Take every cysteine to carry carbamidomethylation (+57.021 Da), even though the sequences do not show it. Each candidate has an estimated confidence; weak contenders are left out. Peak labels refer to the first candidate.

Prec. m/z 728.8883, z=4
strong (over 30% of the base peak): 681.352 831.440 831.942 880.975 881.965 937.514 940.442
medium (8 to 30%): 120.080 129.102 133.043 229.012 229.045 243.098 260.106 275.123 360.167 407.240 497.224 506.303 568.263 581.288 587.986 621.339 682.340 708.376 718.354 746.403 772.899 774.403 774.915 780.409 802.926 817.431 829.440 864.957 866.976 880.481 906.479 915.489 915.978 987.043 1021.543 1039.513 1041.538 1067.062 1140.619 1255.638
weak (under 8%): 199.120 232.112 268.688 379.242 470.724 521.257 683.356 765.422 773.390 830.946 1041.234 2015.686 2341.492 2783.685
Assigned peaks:
* 360.167 = y3
* 497.224 = y4
* 568.263 = y5
* 681.352 = y6
* 780.409 = y7
* 940.442 = y8
* 470.724 = y8^2
* 1039.513 = y9
* 683.356 = y12^2
* 407.240 = b3
* 506.303 = b4
* 621.339 = b5
* 831.440 = b14^2
* 880.975 = b15^2
* 937.514 = b16^2
* 987.043 = b17^2
* 1067.062 = b18^2
* 765.422 = b13-H2O^2
* 129.102 = a1
* 379.242 = a3
* 232.112 = int(VC-CO)
* 260.106 = int(VC)
* 275.123 = int(HH)
* 120.080 = immonium F
* 133.043 = immonium C(cam)
* 831.942 = b14^2+i
First choice: (+27.99)-KLHVDPENFRLLGNVLVCVLAHHFG
ID confidence: 55%
Other possibilities: other, probability 45%
Neutral mass: 2911.524 Da

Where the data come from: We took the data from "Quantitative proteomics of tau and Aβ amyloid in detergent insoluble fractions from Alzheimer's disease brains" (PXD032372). Biological source: Homo sapiens. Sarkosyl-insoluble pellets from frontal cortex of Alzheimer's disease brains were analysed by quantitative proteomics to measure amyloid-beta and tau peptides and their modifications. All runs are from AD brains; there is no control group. Experimental condition: material: frontal cortex; clinical group: Alzheimer's disease. Cleavage enzyme: Lys-N. Measured on Orbitrap Eclipse (HCD).